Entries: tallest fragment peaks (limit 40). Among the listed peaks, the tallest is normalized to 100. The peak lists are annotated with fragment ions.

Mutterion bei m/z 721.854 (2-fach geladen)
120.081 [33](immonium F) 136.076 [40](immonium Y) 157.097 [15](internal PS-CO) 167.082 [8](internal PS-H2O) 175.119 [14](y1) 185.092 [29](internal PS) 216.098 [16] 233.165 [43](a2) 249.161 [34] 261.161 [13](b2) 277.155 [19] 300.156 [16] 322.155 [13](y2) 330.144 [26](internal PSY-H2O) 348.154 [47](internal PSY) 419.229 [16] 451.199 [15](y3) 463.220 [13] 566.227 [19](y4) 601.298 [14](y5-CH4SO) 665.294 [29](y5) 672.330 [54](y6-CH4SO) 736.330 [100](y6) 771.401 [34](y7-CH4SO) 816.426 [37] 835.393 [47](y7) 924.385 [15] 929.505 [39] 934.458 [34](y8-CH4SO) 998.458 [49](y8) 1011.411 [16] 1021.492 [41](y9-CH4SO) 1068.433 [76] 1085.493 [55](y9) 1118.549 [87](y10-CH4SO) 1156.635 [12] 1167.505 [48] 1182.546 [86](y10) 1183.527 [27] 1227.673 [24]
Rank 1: FLPSYVAVDEM[Oxidation]R
Reliability: 0.99
Modified residues: oxidation on M11 | Calculated monoisotopic mass: 1441.6912 Da | Explained intensity: 70% | Backbone bonds with an ion: 10 of 11 | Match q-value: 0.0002 | Species: Trichoplusia ni | Neutral mass: 1441.693 Da

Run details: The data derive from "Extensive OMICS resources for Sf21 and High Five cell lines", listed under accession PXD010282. Organisms in this study: Spodoptera frugiperda and Trichoplusia ni. Experimental condition: strain: High Five; material: cells; extract: tryptic peptides, high pH reversed-phase prefractionated; method: MaxQuant Andromeda peak list, HCD FTMS. Proteins were proteolysed with trypsin. Peaks come from MaxQuant's processed lists, in which most multiply charged fragments are given as 1+.